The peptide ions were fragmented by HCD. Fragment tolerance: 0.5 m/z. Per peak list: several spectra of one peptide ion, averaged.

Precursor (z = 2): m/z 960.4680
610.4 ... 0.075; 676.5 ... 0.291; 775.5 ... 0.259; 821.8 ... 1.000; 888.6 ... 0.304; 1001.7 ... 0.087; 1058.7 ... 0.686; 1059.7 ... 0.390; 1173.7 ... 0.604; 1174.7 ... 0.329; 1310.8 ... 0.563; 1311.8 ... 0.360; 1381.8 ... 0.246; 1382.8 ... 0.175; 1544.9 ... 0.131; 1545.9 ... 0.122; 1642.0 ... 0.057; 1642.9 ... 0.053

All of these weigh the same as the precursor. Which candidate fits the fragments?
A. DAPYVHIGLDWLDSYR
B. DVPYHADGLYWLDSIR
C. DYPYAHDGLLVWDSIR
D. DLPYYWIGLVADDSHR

Answer: C, DYPYAHDGLLVWDSIR.

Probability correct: 0.99
Identified fragments: 676.5 is y5 | 775.5 is y6 | 888.6 is y7 | 1001.7 is y8 | 1058.7 is y9 | 1173.7 is y10 | 1310.8 is y11 | 1381.8 is y12 | 1544.9 is y13 | 1642.0 is y14 | 821.8 is y14²⁺ | 610.4 is b5 | 1059.7 is y9 M+1 | 1174.7 is y10 M+1 | 1311.8 is y11 M+1 | 1382.8 is y12 M+1 | 1642.9 is y14 M+1